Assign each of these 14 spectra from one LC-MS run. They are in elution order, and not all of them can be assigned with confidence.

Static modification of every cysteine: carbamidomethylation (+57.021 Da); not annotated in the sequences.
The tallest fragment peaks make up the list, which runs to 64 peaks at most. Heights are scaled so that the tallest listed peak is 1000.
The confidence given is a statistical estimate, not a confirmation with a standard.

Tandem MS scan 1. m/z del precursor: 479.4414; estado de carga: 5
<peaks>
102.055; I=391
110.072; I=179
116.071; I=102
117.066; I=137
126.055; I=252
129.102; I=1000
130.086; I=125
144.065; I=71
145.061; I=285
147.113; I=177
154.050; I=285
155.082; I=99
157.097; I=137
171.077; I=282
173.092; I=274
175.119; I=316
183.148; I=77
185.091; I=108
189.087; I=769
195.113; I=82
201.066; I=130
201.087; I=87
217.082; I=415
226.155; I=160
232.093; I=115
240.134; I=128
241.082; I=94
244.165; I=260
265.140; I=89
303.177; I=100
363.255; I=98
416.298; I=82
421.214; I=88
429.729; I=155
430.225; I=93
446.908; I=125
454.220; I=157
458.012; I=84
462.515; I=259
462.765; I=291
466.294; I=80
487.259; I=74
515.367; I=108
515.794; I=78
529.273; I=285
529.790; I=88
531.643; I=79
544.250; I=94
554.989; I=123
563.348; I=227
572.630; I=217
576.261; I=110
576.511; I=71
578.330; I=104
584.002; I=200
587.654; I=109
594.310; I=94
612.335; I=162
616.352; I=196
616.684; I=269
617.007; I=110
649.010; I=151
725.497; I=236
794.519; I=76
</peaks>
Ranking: {"SESGSPSAGGHSKPPHS(+79.97)PLVLKR isolated at M+1": "good"}
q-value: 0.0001 | Measured neutral mass: 2392.171 Da (M+1 peak)
Marked peaks:
102.055	Imm-E
110.072	Imm-H
175.119	y1
189.087	a2
217.082	b2
232.093	internal-SGS
363.255	y6(2+)
416.298	y3
466.294	y8-H3PO4(2+)
515.367	y4
563.348	y10-H3PO4(2+)
576.261	b13-H2O(2+)
587.654	y16(3+)
612.335	y10(2+)
649.010	y18(3+)
725.497	y6
794.519	y7-H3PO4

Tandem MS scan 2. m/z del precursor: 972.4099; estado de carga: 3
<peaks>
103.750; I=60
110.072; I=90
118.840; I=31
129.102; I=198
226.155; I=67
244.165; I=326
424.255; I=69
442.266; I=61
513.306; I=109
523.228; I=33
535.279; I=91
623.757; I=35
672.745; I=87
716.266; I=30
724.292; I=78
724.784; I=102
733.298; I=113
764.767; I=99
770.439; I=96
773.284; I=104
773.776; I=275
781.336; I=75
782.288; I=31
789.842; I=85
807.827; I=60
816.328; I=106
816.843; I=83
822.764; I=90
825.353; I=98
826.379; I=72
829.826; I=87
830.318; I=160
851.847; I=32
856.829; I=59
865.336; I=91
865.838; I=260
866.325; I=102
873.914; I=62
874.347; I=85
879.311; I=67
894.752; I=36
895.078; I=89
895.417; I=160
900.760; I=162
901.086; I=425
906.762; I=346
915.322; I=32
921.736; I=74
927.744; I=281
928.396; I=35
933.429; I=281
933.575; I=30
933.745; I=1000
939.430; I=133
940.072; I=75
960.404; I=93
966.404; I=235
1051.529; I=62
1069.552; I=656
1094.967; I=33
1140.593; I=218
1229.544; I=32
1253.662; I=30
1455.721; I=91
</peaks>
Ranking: {"QRGS(+79.97)ETGS(+79.97)ETHESDLAPSDKEAPTPK isolated at M+1": "speculative", "QRGS(+79.97)ETGSET(+79.97)HESDLAPSDKEAPTPK isolated at M+1": "speculative", "QRGS(+79.97)ETGSETHES(+79.97)DLAPSDKEAPTPK isolated at M+1": "speculative", "QRGS(+79.97)ET(+79.97)GSETHESDLAPSDKEAPTPK isolated at M+1": "speculative"}
Measured neutral mass: 2914.208 Da (M+1 peak)
Marked peaks (top candidate):
110.072	Imm-H
129.102	y1-H2O
226.155	y2-H2O
244.165	y2
424.255	y4-H2O
442.266	y4
513.306	y5
535.279	y10(2+)
724.784	b13-H3PO4(2+)
764.767	b13-H2O(2+)
770.439	y7
773.776	b13(2+)
782.288	b14-H3PO4(2+)
822.764	b14-NH3(2+)
874.347	b16-H3PO4(2+)
879.311	b15-NH3(2+)
939.430	precursor-H3PO4(3+)
966.404	precursor-NH3(3+)
1051.529	y10-H2O
1069.552	y10
1140.593	y11
1253.662	y12
1455.721	y14

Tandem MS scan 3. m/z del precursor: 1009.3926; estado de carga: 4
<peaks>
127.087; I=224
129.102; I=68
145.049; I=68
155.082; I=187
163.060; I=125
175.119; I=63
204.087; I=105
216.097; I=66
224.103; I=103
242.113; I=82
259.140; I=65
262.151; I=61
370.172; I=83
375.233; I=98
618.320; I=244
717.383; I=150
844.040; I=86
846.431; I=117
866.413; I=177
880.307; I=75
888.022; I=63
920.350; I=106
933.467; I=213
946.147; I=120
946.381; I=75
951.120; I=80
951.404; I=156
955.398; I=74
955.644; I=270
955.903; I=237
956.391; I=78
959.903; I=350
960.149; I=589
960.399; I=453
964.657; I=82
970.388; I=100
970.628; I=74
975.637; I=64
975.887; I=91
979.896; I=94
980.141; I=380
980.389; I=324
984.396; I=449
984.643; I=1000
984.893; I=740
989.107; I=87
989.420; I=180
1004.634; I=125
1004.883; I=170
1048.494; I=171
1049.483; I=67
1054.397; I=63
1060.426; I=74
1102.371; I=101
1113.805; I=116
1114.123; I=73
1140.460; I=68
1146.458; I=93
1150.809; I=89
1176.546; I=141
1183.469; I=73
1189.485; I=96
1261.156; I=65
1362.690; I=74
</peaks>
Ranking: {"GPSQEEEDNHS(+79.97)DEEDRAS(+79.97)EPKSQDQDSEVNELSR isolated at M+2": "fair"}
Measured neutral mass: 4033.541 Da (M+2 peak)
Marked peaks:
127.087	a2
155.082	b2
175.119	y1
224.103	b3-H2O
242.113	b3
262.151	y2
370.172	b4
375.233	y3
618.320	y5
717.383	y6
846.431	y7
866.413	y15(2+)
933.467	y8
984.396	precursor-H3PO4(4+)
984.643	precursor-H3PO4(4+) 13C
984.893	precursor-H3PO4(4+) 13C2
1004.634	precursor-NH3(4+)
1004.883	precursor-NH3(4+) 13C
1048.494	y9
1176.546	y10

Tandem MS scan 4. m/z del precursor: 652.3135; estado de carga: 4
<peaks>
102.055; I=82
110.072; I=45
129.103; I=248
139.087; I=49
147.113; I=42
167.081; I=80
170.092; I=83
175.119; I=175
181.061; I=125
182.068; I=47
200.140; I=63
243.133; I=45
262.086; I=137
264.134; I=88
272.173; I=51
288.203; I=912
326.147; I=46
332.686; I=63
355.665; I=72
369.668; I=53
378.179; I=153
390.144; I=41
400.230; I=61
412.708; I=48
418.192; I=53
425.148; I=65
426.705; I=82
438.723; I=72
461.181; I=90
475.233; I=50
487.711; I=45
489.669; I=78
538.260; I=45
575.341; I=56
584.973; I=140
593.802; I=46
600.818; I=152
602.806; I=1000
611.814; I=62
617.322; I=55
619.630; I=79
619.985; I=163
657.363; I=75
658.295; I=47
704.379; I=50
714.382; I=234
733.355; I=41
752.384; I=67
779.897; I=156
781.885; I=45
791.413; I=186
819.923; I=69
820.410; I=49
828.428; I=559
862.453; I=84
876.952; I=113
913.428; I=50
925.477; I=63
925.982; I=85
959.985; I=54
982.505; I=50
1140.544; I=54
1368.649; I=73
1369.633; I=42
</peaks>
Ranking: {"NM(+15.99)QAKS(+79.97)PPPMNLGMNNRKPDLR isolated at M+1": "firm"}
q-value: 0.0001 | Measured neutral mass: 2605.225 Da (M+1 peak)
Marked peaks:
175.119	y1
200.140	internal-AK
262.086	b2
288.203	y2
326.147	b3-CH4SO
378.179	b7-H3PO4(2+)
390.144	b3
426.705	b8-H3PO4(2+)
461.181	b4
475.233	b9-H3PO4(2+)
584.973	y15(3+)
600.818	y10(2+)
617.322	y16(3+)
657.363	y11(2+)
658.295	b6-H3PO4
714.382	y12(2+)
779.897	y13(2+)
828.428	y14(2+)
876.952	y15(2+)
925.477	y16(2+)
925.982	y16(2+) 13C
959.985	y17-H3PO4(2+)

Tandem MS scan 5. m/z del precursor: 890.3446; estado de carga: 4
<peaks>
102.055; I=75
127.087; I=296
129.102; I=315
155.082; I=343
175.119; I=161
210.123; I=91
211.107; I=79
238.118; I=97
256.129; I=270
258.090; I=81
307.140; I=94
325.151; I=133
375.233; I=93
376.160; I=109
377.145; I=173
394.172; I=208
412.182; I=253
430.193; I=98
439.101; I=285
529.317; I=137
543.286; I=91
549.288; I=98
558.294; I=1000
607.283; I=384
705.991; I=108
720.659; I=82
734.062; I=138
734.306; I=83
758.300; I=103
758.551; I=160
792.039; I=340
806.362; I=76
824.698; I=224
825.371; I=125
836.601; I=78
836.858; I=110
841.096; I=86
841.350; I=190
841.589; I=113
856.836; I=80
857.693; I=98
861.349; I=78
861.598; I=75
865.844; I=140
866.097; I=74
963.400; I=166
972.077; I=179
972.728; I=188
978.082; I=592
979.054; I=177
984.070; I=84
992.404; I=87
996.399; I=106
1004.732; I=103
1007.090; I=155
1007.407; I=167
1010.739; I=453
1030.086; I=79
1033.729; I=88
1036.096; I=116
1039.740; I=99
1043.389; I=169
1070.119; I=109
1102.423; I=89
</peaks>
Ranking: {"GPTSSPCEEEGDEGEEDRT(+79.97)SDLRDEAS(+79.97)SVTR isolated at M+1": "speculative", "GPTSSPCEEEGDEGEEDRTS(+79.97)DLRDEAS(+79.97)SVTR isolated at M+1": "speculative", "GPTSSPCEEEGDEGEEDRT(+79.97)SDLRDEASS(+79.97)VTR isolated at M+1": "speculative", "GPTSSPCEEEGDEGEEDRTS(+79.97)DLRDEASS(+79.97)VTR isolated at M+1": "speculative"}
Measured neutral mass: 3557.349 Da (M+1 peak)
Marked peaks (top candidate):
102.055	Imm-E
127.087	a2
155.082	b2
175.119	y1
238.118	b3-H2O
256.129	b3
325.151	b4-H2O
375.233	y3
412.182	b5-H2O
430.193	b5
558.294	y10-H3PO4(2+)
607.283	y10(2+)
1043.389	y26(3+)

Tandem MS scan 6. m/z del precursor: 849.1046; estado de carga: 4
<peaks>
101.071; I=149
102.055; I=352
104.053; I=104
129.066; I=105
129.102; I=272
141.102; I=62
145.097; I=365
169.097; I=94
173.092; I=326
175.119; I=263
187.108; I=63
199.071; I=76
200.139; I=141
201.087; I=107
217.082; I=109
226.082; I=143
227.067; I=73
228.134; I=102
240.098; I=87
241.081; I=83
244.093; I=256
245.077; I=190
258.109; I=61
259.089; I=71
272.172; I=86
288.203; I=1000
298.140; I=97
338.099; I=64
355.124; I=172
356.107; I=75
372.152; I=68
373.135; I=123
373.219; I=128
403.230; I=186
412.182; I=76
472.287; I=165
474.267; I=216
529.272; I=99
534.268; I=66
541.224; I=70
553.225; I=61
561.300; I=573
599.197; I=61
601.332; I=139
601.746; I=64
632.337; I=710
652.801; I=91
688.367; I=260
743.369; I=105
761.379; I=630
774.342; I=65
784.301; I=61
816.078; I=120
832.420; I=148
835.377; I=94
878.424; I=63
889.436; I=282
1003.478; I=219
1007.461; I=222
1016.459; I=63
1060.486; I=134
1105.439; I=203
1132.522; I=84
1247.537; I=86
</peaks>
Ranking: {"TAMST(+79.97)PHVAEPAENEQDEQDENGAEASADLR isolated at M+1": "tentative", "TAMS(+79.97)TPHVAEPAENEQDEQDENGAEASADLR isolated at M+1": "speculative"}
Measured neutral mass: 3392.389 Da (M+1 peak)
Marked peaks (top candidate):
101.071	Imm-Q
102.055	Imm-E
104.053	Imm-M
129.066	internal-GA
141.102	internal-PA-CO
145.097	a2
169.097	internal-PA
173.092	b2
175.119	y1
201.087	internal-AE
217.082	internal-DE-CO
226.082	internal-EN-H2O
227.067	internal-DE-H2O
240.098	internal-EQ-H2O
244.093	internal-EN
245.077	internal-DE
258.109	internal-EQ
288.203	y2
298.140	internal-AEP
355.124	internal-ENE-H2O
372.152	internal-NEQ
373.135	internal-ENE
403.230	y3
412.182	internal-PAEN
474.267	y4
534.268	internal-PHVAE
541.224	internal-PAENE
553.225	b10(2+)
561.300	y5
601.746	b11(2+)
632.337	y6
652.801	b13-H3PO4(2+)
743.369	y7-H2O
761.379	y7
774.342	b15-H3PO4(2+)
832.420	y8
878.424	b9-H3PO4
889.436	y9
1003.478	y10
1007.461	b10-H3PO4
1105.439	b10
1132.522	y11

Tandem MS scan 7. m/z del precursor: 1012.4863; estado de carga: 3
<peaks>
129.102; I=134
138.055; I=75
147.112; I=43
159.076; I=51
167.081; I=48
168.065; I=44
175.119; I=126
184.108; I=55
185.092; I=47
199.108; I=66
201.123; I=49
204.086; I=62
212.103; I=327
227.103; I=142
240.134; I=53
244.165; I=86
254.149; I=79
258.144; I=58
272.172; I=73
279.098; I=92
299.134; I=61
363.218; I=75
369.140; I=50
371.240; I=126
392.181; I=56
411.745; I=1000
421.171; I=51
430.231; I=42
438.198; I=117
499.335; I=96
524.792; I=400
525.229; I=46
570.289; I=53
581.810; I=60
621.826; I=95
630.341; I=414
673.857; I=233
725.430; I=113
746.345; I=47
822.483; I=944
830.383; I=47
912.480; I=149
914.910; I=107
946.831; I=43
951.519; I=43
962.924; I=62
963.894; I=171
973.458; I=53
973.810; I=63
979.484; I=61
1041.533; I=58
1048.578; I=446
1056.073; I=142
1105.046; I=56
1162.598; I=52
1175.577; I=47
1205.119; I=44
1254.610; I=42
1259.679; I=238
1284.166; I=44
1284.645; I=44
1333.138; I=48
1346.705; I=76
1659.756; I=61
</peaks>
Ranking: {"ASLGTGTAS(+79.97)PRTS(+79.97)LEVSPNPEPPEKPVR isolated at M+1": "tentative", "ASLGTGTAS(+79.97)PRT(+79.97)SLEVSPNPEPPEKPVR isolated at M+1": "speculative", "ASLGTGT(+79.97)ASPRTS(+79.97)LEVSPNPEPPEKPVR isolated at M+1": "speculative"}
Measured neutral mass: 3034.437 Da (M+1 peak)
Marked peaks (top candidate):
159.076	b2
167.081	internal-SP-H2O
175.119	y1
184.108	internal-PN-CO
185.092	internal-SP
199.108	internal-PE-CO
201.123	internal-SL
212.103	internal-PN
227.103	internal-PE
240.134	internal-EK-H2O
244.165	a3
254.149	b3-H2O
258.144	internal-EK
299.134	internal-SPN
363.218	y6(2+)
371.240	y3
411.745	y7(2+)
430.231	b5
438.198	internal-PNPE
499.335	y4
524.792	y9(2+)
570.289	b7-H2O
581.810	y10(2+)
621.826	y11-NH3(2+)
630.341	y11(2+)
673.857	y12(2+)
725.430	y6
746.345	b15-H3PO4(2+)
822.483	y7
951.519	y8
979.484	precursor-H3PO4(3+)
1048.578	y9
1056.073	y19-H3PO4(2+)
1105.046	y19(2+)
1259.679	y11
1346.705	y12

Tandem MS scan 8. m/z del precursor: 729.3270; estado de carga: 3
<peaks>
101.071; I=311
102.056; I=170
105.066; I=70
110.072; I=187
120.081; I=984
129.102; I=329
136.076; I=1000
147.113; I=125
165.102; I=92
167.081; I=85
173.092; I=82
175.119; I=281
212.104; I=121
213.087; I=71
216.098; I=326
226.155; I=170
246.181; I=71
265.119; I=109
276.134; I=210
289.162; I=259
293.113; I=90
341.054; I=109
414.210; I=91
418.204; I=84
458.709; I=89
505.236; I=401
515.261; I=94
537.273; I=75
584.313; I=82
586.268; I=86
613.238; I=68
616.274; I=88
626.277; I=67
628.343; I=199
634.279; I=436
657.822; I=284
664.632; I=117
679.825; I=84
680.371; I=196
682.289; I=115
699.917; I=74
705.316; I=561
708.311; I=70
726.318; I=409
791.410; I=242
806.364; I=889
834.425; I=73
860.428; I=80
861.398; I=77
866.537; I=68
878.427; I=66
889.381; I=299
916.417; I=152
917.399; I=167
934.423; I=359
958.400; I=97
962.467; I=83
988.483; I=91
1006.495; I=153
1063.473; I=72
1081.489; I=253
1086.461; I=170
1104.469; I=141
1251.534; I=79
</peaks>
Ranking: {"RS(+79.97)TSTLYSQFQTAESENR isolated at M+1": "tentative", "RSTS(+79.97)TLYSQFQTAESENR isolated at M+1": "speculative", "RST(+79.97)STLYSQFQTAESENR isolated at M+1": "speculative"}
Measured neutral mass: 2184.959 Da (M+1 peak)
Marked peaks (top candidate):
101.071	Imm-Q
102.056	Imm-E
120.081	Imm-F
136.076	Imm-Y
173.092	internal-TA
175.119	y1
216.098	internal-SQ
276.134	internal-QF
289.162	y2
414.210	b4-H3PO4
418.204	y3
458.709	y8-H2O(2+)
505.236	y4
515.261	b5-H3PO4
613.238	b5
616.274	y5-H2O
626.277	b10(2+)
628.343	b6-H3PO4
634.279	y5
705.316	y6
708.311	b6-H2O
726.318	b6
791.410	b7-H3PO4
806.364	y7
889.381	b7
916.417	y8-H2O
917.399	y8-NH3
934.423	y8
958.400	b8-H2O
1006.495	b9-H3PO4
1063.473	y9-H2O
1081.489	y9
1086.461	b9-H2O
1104.469	b9
1251.534	b10

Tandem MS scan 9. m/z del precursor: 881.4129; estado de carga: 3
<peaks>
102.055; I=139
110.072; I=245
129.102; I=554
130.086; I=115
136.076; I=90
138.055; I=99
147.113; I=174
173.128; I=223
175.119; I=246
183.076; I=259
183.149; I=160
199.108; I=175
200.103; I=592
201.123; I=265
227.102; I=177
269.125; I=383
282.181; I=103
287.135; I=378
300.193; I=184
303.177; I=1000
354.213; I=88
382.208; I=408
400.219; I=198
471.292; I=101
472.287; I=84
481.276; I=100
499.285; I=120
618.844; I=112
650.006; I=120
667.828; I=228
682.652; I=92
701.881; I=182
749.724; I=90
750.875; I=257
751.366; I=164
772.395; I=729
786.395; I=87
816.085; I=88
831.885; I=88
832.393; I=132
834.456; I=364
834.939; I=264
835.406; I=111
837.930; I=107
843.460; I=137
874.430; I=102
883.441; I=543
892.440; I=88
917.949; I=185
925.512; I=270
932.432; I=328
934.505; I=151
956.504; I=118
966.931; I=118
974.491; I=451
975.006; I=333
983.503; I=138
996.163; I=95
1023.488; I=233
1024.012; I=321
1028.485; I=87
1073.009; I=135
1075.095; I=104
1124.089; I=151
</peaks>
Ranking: {"AQSLVIS(+79.97)PPAPS(+79.97)PRKT(+79.97)PVASDQR": "firm"}
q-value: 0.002 | Measured neutral mass: 2641.217 Da
Marked peaks:
173.128	internal-SL-CO
175.119	y1
183.076	b2-NH3
200.103	b2
201.123	internal-SL
269.125	b3-H2O
282.181	internal-SLV-H2O
287.135	b3
300.193	internal-SLV
303.177	y2
382.208	b4-H2O
400.219	b4
471.292	a5
481.276	b5-H2O
499.285	b5
618.844	y11-H3PO4(2+)
667.828	y11(2+)
750.875	y13-H3PO4(2+)
772.395	y7
786.395	y14-H3PO4(2+)
883.441	y16-H3PO4(2+)
932.432	y16(2+)
966.931	y17-H3PO4(2+)
1023.488	y18-H3PO4(2+)
1073.009	y19-H3PO4(2+)

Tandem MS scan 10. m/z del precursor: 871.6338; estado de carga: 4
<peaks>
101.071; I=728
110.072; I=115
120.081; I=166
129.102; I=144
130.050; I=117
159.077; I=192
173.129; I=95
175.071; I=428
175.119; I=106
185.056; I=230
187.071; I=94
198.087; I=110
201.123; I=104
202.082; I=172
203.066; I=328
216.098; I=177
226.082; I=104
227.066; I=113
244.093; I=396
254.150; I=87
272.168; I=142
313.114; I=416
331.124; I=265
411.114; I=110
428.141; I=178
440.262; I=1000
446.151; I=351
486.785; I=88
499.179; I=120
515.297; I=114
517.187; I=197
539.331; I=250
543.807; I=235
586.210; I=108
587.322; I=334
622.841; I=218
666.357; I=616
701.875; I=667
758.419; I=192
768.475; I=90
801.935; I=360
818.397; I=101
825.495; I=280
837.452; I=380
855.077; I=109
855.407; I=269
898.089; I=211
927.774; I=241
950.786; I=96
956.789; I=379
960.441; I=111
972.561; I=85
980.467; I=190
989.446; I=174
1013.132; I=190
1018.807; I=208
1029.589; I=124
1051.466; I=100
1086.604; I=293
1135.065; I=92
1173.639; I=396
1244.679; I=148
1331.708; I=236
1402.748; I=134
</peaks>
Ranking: {"DSQDASAEQS(+79.97)DHDDEVASLASASGGFGTKVPAPR isolated at M+1": "good", "DSQDAS(+79.97)AEQSDHDDEVASLASASGGFGTKVPAPR isolated at M+1": "speculative"}
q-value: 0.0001 | Measured neutral mass: 3482.506 Da (M+1 peak)
Marked peaks (top candidate):
101.071	Imm-Q
110.072	Imm-H
120.081	Imm-F
159.077	internal-AS
173.129	internal-SL-CO
175.071	a2
175.119	y1
185.056	b2-H2O
187.071	internal-DA
198.087	internal-SQ-H2O
201.123	internal-SL
202.082	internal-SGG
203.066	b2
216.098	internal-SQ
244.093	internal-QD
313.114	b3-H2O
331.124	b3
428.141	b4-H2O
440.262	y4
446.151	b4
486.785	y9(2+)
499.179	b5-H2O
515.297	y10(2+)
517.187	b5
539.331	y5
543.807	y11(2+)
586.210	b6-H2O
587.322	y12(2+)
622.841	y13(2+)
666.357	y14(2+)
701.875	y15(2+)
758.419	y16(2+)
768.475	y7
801.935	y17(2+)
825.495	y8
837.452	y18(2+)
960.441	y28(3+)
972.561	y9
989.446	y29(3+)
1013.132	y30(3+)
1029.589	y10
1051.466	y31(3+)
1086.604	y11
1135.065	y23(2+)
1173.639	y12
1244.679	y13
1331.708	y14
1402.748	y15

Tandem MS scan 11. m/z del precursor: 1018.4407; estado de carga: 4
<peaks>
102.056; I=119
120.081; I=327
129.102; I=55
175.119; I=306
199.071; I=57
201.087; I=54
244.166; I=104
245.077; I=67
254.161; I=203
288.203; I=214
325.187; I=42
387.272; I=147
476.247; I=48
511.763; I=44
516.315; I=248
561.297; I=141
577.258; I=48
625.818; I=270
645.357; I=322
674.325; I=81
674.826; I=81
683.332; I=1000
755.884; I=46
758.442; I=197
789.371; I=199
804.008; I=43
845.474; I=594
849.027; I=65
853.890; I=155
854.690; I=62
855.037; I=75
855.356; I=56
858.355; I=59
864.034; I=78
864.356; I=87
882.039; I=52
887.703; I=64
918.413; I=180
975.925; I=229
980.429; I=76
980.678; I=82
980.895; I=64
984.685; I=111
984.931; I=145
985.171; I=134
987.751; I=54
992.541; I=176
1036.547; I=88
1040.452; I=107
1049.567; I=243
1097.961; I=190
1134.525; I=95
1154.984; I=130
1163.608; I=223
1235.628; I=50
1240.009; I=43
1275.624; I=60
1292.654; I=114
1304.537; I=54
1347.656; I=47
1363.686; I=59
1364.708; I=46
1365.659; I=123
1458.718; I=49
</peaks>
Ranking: {"RPWRPEEAVEDPDEEDEDNTS(+79.97)EAENGFSLEEVLR isolated at M+2": "tentative", "RPWRPEEAVEDPDEEDEDNT(+79.97)SEAENGFSLEEVLR isolated at M+2": "speculative"}
Measured neutral mass: 4069.734 Da (M+2 peak)
Marked peaks (top candidate):
102.056	Imm-E
120.081	Imm-F
175.119	y1
201.087	internal-EA
245.077	internal-ED
254.161	b2
288.203	y2
387.272	y3
476.247	b7(2+)
511.763	b8(2+)
516.315	y4
561.297	b9(2+)
625.818	b10(2+)
645.357	y5
674.325	b11-H2O(2+)
674.826	b11-H2O(2+) 13C
683.332	b11(2+)
758.442	y6
789.371	b13(2+)
804.008	b20(3+)
845.474	y7
853.890	b14(2+)
918.413	b15(2+)
975.925	b16(2+)
992.541	y8
1040.452	b17(2+)
1049.567	y9
1097.961	b18(2+)
1154.984	b19(2+)
1163.608	y10
1240.009	b21-H3PO4(2+)
1275.624	y11-NH3
1292.654	y11
1304.537	b22-H3PO4(2+)
1347.656	b11-H2O
1363.686	y12
1365.659	b11

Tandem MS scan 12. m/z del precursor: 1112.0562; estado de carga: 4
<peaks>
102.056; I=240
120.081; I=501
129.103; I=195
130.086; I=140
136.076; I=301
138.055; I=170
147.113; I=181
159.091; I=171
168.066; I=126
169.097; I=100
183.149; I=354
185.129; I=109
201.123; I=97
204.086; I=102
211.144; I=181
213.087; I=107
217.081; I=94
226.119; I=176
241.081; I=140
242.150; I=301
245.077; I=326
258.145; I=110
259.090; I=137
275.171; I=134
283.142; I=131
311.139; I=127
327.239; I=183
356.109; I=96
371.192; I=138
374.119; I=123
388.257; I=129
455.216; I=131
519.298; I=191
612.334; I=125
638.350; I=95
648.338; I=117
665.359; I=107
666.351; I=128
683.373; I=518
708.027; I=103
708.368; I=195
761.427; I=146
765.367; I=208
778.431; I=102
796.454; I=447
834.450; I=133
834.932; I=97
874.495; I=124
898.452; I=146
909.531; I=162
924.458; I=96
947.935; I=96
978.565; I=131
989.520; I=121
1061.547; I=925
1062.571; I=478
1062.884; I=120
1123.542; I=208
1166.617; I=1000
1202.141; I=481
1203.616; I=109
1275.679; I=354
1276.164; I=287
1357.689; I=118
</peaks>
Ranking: {"LAGLEQAILS(+79.97)PGQNSGNYFAPIPLEDHAENKVDILEMLQK isolated at M+2": "fair", "LAGLEQAILSPGQNS(+79.97)GNYFAPIPLEDHAENKVDILEMLQK isolated at M+2": "speculative"}
Measured neutral mass: 4444.196 Da (M+2 peak)
Marked peaks (top candidate):
102.056	Imm-E
120.081	Imm-F
129.103	y1-H2O
130.086	y1-NH3
136.076	Imm-Y
147.113	y1
169.097	internal-AP
183.149	internal-PI-CO
185.129	b2
211.144	internal-PI
217.081	internal-ED-CO
242.150	b3
245.077	internal-ED
258.145	y2-NH3
275.171	y2
283.142	internal-PGQ
311.139	internal-YF
371.192	internal-LEQ
388.257	y3
455.216	internal-PLED
519.298	y4
612.334	b6
648.338	y5
665.359	b7-H2O
666.351	b7-NH3
683.373	b7
708.027	y18(3+)
708.368	y18(3+) 13C
761.427	y6
796.454	b8
834.450	y14(2+)
874.495	y7
909.531	b9
978.565	b10-H3PO4
989.520	y8
1061.547	y18(2+)
1166.617	y20(2+)
1202.141	y21(2+)
1275.679	y22(2+)

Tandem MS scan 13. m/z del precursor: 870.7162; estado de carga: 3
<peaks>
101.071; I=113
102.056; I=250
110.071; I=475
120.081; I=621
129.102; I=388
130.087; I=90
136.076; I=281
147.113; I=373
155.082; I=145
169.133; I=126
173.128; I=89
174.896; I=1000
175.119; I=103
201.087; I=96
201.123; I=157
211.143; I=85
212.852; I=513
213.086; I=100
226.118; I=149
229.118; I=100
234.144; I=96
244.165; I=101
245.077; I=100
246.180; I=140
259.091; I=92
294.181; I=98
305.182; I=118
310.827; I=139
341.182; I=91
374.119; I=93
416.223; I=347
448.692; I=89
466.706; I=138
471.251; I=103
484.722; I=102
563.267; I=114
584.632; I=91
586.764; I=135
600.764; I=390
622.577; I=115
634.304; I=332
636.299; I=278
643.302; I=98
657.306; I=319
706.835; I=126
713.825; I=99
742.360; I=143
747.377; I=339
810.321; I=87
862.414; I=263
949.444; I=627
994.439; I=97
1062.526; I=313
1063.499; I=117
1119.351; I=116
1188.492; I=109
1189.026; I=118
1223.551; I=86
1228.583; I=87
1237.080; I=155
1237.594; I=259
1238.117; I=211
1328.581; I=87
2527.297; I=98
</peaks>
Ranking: {"LSS(+79.97)SDS(+79.97)IGPDVTDILSDIAEEASK isolated at M+1": "speculative", "LSSS(+79.97)DS(+79.97)IGPDVTDILSDIAEEASK isolated at M+1": "speculative", "LSS(+79.97)S(+79.97)DSIGPDVTDILSDIAEEASK isolated at M+1": "speculative", "LSSSDS(+79.97)IGPDVT(+79.97)DILSDIAEEASK isolated at M+1": "speculative"}
Measured neutral mass: 2609.127 Da (M+1 peak)
Marked peaks (top candidate):
102.056	Imm-E
129.102	y1-H2O
130.087	y1-NH3
147.113	y1
173.128	a2
201.123	b2
234.144	y2
305.182	y3
466.706	y9-NH3(2+)
563.267	y5
634.304	y6
747.377	y7
862.414	y8
949.444	y9
1062.526	y10
1119.351	b10

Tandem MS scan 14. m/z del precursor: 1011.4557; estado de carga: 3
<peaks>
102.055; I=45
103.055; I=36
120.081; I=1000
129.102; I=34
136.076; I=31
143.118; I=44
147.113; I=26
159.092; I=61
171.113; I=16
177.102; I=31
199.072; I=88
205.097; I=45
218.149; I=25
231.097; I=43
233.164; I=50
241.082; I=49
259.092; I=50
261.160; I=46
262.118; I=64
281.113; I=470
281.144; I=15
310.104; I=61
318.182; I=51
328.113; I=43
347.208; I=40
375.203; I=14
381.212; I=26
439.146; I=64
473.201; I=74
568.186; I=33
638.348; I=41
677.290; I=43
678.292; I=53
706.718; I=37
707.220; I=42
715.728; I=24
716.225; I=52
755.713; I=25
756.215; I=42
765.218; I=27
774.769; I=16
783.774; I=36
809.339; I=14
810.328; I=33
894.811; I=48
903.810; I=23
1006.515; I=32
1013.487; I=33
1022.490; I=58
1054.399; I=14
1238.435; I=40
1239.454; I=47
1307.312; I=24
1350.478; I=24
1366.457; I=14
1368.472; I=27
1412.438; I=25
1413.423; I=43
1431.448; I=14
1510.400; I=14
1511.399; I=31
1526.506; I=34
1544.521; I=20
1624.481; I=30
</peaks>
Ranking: {"WDSYENLSADGEVLHT(+79.97)QGPVDGSLYAK isolated at M+1": "speculative", "WDSY(+79.97)ENLSADGEVLHTQGPVDGSLYAK isolated at M+1": "speculative", "WDS(+79.97)YENLSADGEVLHTQGPVDGSLYAK isolated at M+1": "speculative", "WDSYENLS(+79.97)ADGEVLHTQGPVDGSLYAK isolated at M+1": "speculative"}
Measured neutral mass: 3031.345 Da (M+1 peak)
Marked peaks (top candidate):
102.055	Imm-E
129.102	y1-H2O
136.076	Imm-Y
147.113	y1
159.092	Imm-W
218.149	y2
381.212	y3
638.348	y6
1006.515	y10
1013.487	y20-H3PO4(2+)

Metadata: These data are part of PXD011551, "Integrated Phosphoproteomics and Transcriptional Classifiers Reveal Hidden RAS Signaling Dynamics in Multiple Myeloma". The specimen is from Homo sapiens. The peptides result from digestion with trypsin. Instrument used: Q Exactive Plus. Fragmentation used: HCD.